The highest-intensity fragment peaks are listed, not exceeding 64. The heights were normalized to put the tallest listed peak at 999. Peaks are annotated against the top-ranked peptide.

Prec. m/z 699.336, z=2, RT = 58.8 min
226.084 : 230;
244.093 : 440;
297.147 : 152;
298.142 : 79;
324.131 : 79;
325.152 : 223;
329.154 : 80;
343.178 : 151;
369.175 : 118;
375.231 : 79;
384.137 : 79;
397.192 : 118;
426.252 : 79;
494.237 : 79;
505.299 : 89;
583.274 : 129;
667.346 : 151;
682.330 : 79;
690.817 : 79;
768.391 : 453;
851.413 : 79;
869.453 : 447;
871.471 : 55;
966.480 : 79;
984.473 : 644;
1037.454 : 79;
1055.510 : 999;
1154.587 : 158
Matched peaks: y(3) at 375.231, y(5) at 667.346, y(6) at 768.391, y(7) at 869.453, y(8) at 984.473, y(9) at 1055.510, y(10) at 1154.587, b(2) at 244.093, y(7)-H2O at 851.413, b(2)-H2O at 226.084, b(3)-H2O at 325.152, precursor-NH3^2+ at 690.817
Top candidate: ENVADTTYEVTR
Confidence: high
Other contenders: -
Chemical formula: C58H92N16O24; Calculated monoisotopic mass: 1396.6470 Da; Backbone bonds with an ion: 7 of 11; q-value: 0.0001; Stretches of unproven order: E1-N2, Y8-E9, V10-R12

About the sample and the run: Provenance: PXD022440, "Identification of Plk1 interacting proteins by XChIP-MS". Species: Xenopus laevis. Conditions of this sample: material: chromatin immunoprecipitate from sperm nuclei replicated in egg extract; extract: formaldehyde cross-linked chromatin immunoprecipitation, in-gel tryptic digest. Peptides were produced with trypsin as the protease. Recorded on TripleTOF 4600.